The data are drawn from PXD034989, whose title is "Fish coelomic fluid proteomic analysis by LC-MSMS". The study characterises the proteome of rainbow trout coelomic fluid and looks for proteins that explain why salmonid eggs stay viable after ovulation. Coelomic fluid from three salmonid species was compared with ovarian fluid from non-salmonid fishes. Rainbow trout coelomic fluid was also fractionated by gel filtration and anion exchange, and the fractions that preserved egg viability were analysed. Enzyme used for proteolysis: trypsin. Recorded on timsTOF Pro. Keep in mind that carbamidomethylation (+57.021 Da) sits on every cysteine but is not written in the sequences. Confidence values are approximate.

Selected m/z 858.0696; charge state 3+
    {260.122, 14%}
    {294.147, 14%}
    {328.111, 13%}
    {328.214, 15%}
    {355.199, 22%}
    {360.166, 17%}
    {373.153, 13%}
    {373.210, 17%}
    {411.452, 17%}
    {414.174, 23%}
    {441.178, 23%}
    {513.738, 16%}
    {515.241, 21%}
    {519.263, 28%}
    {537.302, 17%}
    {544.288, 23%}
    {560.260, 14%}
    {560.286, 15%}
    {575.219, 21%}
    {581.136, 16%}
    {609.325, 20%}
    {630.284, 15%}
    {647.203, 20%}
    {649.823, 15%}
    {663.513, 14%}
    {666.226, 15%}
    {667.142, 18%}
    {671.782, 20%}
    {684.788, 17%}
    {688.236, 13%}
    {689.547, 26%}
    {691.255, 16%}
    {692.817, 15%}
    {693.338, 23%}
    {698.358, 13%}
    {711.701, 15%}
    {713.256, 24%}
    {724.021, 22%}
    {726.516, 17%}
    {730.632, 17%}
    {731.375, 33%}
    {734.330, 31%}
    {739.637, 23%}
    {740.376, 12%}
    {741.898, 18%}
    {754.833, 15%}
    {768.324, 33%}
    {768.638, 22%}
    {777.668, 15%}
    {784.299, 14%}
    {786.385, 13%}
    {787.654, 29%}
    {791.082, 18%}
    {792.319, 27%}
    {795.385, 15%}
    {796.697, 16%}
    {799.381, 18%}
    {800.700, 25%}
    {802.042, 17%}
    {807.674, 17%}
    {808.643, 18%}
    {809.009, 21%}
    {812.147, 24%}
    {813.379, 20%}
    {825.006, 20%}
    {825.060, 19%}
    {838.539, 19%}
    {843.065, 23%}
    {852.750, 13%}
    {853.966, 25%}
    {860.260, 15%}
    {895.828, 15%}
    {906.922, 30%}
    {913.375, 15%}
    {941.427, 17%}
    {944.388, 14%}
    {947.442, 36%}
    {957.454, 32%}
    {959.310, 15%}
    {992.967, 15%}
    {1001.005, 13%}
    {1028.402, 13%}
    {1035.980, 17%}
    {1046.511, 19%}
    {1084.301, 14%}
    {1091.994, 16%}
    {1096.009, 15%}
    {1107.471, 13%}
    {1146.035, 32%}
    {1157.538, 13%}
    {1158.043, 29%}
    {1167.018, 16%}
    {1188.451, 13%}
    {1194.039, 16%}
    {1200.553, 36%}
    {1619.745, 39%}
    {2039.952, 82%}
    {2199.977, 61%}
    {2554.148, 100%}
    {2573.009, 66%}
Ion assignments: 260.12 is b3 | 294.15 is y2 | 355.20 is b4-H2O | 373.15 is int(PQM(+15.99)) | 373.21 is b4 | 515.24 is y8-NH3 2+ | 519.26 is y4 | 630.28 is y5-NH3 | 754.83 is b14-H2O 2+ | 800.70 is y20 3+ | 813.38 is b15 2+ | 906.92 is y14 2+ | 947.44 is y7 | 1046.51 is y8 | 1091.99 is y18-NH3 2+ | 1200.55 is y20 2+ | 2039.95 is y17 | 2199.98 is y18
Call: TASICGAVVHCQQNVWNQPQM(+15.99)K
Probability correct: 90%
Chemical formula: C107H170N34O34S3
Mass error: +3.5 ppm
Share of listed intensity explained: 22%
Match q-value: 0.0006
Observed mass: 2571.187 Da